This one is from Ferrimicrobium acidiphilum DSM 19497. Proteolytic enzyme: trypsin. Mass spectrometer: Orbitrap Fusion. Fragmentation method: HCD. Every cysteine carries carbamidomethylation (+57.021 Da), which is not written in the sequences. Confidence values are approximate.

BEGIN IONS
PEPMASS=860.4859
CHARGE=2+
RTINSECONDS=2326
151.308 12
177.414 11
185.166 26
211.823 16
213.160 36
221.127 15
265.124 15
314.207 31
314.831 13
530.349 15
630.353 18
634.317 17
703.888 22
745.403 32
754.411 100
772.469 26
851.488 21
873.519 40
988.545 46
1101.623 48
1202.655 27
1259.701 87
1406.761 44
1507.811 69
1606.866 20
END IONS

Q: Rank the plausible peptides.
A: IVTFGTLDTLENLRK (prob. 0.99)

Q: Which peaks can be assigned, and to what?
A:
185.166	a2
213.160	b2
314.207	b3
530.349	y4
630.353	y11 2+
703.888	y12 2+
745.403	y13-H2O 2+
754.411	y13 2+
772.469	y6
851.488	parent-H2O 2+
873.519	y7
988.545	y8
1101.623	y9
1259.701	y11
1406.761	y12
1507.811	y13
1606.866	y14

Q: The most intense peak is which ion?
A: m/z 754.411, ion y13 2+, the last 13 residues (TFGTLDTLENLRK), charge 2+.